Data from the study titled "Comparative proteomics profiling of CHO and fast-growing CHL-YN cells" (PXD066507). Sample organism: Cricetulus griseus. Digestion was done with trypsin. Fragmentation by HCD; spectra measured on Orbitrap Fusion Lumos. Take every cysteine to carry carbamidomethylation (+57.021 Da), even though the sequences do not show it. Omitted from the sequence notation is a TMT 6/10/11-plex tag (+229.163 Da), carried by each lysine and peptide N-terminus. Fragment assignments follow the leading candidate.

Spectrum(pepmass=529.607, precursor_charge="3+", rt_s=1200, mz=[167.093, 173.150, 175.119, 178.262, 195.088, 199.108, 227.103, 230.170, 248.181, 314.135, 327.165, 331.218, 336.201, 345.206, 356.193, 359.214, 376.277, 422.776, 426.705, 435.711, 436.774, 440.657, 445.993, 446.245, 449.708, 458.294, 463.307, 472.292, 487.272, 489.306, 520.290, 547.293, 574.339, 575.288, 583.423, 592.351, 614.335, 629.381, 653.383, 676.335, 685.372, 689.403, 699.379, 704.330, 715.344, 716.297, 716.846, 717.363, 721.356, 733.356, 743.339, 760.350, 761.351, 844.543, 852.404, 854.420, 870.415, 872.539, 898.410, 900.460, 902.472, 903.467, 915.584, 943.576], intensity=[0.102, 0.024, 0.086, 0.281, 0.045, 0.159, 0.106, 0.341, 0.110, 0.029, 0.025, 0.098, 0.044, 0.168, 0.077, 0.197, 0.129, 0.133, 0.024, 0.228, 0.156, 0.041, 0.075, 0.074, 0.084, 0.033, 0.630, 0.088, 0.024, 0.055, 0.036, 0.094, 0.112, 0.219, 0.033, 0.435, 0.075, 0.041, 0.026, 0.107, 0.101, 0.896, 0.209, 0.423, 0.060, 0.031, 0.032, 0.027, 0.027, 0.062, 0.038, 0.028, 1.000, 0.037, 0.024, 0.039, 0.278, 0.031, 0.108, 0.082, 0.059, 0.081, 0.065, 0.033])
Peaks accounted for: {"167.09": "internal-GH-CO", "195.09": "internal-GH", "199.11": "internal-PE-CO", "227.10": "internal-PE", "230.17": "cleaved tag", "314.14": "internal-PES", "331.22": "a1", "336.20": "y4-H2O++", "345.21": "y4++", "359.21": "b1", "376.28": "y1", "446.25": "b2", "449.71": "b6++", "463.31": "y2", "547.29": "a3", "574.34": "y3-H2O", "575.29": "b3", "592.35": "y3", "676.34": "a4", "689.40": "y4", "704.33": "b4", "733.36": "a5", "743.34": "b5-H2O", "761.35": "b5", "870.42": "a6", "898.41": "b6"}
Candidates:
1. ESEEGHPESK 99%
Modifications: only the fixed ones
Elemental formula: C61[13C]8H109N15[15N]2O25
Matched intensity: 69%
Cleavages seen: 9 of 9